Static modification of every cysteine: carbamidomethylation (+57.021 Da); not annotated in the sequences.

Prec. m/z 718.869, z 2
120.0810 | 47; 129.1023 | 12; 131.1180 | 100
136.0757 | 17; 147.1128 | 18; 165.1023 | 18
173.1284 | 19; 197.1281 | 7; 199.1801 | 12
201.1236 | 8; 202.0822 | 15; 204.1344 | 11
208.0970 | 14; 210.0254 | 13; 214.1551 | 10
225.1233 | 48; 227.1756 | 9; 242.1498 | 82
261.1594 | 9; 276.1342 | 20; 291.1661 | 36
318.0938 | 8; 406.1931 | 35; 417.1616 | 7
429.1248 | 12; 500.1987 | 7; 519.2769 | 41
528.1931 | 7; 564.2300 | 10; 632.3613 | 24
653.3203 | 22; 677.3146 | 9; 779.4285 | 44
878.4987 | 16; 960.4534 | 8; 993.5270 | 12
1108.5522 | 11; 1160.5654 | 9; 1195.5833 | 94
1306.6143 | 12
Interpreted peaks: 147.1128 = y1 +K; 204.1344 = y2 +G; 291.1661 = y3 +S; 406.1931 = y4 +D; 519.2769 = y5 +L; 632.3613 = y6 +I; 779.4285 = y7 +F; 878.4987 = y8 +V; 993.5270 = y9 +D; 1108.5522 = y10 +D; 1195.5833 = y11 +S; 242.1498 = b2 +LQ; 129.1023 = y1-H2O; 1306.6143 = y12-NH3; 653.3203 = y12-H2O++; 225.1233 = b2-NH3; 214.1551 = a2; 199.1801 = internal IL-CO; 227.1756 = internal IL; 261.1594 = internal FI; 318.0938 = internal SDD; 417.1616 = internal SDDV; 120.0810 = imm. F
Leading candidate: LQSDDVFILDSGK (prob. 0.99)
PTMs: none
Chemical formula: C63H101N15O23
Bond coverage: 11 of 12
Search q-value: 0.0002
Protein: Gelsolin-like domain-containing protein (PLOB_00018962, A0ABN8RCN5)
Location: 307-319
Observed mass: 1435.723 Da
Stretches of unproven order: L1-Q2

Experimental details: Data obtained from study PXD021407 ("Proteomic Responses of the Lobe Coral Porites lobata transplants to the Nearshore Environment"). Taxonomy: Porites lobata. Sample details: material: coral fragment; extract: host S9 post-mitochondrial protein fraction, tryptic digest. Peptides were generated by digestion with trypsin. Recorded with HCD fragmentation (instrument: Q Exactive).